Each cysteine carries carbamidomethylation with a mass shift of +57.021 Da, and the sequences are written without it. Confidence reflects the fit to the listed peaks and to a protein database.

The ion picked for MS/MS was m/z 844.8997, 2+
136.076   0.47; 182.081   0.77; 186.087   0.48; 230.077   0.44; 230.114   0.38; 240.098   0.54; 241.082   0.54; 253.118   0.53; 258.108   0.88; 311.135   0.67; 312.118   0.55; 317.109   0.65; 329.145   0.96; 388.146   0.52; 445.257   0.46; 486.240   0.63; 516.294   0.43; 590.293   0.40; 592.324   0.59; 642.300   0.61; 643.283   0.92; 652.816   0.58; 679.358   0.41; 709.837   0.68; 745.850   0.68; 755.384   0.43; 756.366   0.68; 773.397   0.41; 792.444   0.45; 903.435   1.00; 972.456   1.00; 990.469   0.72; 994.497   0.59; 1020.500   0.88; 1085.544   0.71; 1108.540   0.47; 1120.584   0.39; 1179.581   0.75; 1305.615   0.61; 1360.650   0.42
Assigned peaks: y1 at 182.081 | y2 at 253.118 | y12 at 1360.650 | b2 at 258.108 | b3 at 329.145 | b7 at 773.397 | b10 at 1120.584 | b2-18 at 240.098 | b2-17 at 241.082 | b3-18 at 311.135 | b3-17 at 312.118 | b6-18 at 642.300 | b6-17 at 643.283 | b7-18 at 755.384 | b7-17 at 756.366 | b8-17 at 903.435 | b9-17 at 990.469 | b12-17 at 1305.615 | b12-18^2 at 652.816 | b13-18^2 at 709.837 | b14-17^2 at 745.850 | a2 at 230.114 | int(NA) at 186.087 | int(DN) at 230.077 | int(SDN) at 317.109 | int(SDNA) at 388.146 | int(PPHI) at 445.257 | int(PPHIF) at 592.324 | int(PPHIFS) at 679.358 | Imm-Y at 136.076
Suggested sequence: QEAPPHIFSISDNAY (confidence 90%)
Formula: C76H109N19O25
Calculated mass: 1687.7842 Da
Mass error: +0.4 ppm
Share of listed intensity explained: 74%
Bonds covered: 6 of 14
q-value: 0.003
Neutral mass: 1687.785 Da
Order not fixed by the main ion series: Q1-E2, P4-I7, F8-I10, S11-N13

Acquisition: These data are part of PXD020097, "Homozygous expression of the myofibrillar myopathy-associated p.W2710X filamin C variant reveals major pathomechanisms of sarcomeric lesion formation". Source organism: Mus musculus. Laser microdissection of type I and II soleus fiber sarcoplasm; formic acid lysis, reduction/alkylation, tryptic digestion; ~200 ng peptides on UltiMate 3000 nano LC coupled to Q Exactive, label-free DDA; Mascot search, spectral counting. Sample details: material: soleus muscle fiber sarcoplasm, laser-microdissected; extract: tryptic digest. The protease used was trypsin. Data were collected on Q Exactive.